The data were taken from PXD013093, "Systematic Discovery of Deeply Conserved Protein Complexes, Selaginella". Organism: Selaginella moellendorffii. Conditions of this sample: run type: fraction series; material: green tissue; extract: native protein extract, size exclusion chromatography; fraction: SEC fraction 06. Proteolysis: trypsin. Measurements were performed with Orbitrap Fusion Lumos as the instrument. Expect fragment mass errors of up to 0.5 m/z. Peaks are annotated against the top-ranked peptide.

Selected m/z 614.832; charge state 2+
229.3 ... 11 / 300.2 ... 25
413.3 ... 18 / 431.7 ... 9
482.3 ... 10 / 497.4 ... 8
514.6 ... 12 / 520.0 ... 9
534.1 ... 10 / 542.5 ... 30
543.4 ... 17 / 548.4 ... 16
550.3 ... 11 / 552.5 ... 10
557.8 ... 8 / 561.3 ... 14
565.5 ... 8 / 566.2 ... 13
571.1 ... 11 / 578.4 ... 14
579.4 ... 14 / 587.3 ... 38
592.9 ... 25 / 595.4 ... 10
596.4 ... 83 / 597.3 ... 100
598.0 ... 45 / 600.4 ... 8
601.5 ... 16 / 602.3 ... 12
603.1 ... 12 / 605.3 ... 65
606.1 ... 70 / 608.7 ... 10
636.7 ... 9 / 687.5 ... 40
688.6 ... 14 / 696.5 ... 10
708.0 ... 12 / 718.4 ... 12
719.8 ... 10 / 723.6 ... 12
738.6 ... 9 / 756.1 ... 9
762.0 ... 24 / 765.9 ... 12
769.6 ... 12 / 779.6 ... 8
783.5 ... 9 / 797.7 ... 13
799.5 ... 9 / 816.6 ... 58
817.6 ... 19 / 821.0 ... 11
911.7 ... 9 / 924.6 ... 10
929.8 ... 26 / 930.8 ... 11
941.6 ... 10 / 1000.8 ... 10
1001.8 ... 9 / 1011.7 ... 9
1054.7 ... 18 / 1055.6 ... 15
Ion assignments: b2 = 229.3, b3 = 300.2, b4 = 413.3, b5 = 542.5, precursor-18(2+) = 606.1, y6 = 687.5, y6 M+1 = 688.6, y7 = 816.6, y7 M+1 = 817.6, b9 = 941.6, y9 = 1000.8, b10 = 1054.7, b10 M+1 = 1055.6
Rank 1: DLAIEGNEVIR
Probability: 0.50
Other possibilities: DLALEGNEVIR, probability 0.50
Mass alone cannot separate the I and L versions.
Neutral mass: 1227.649 Da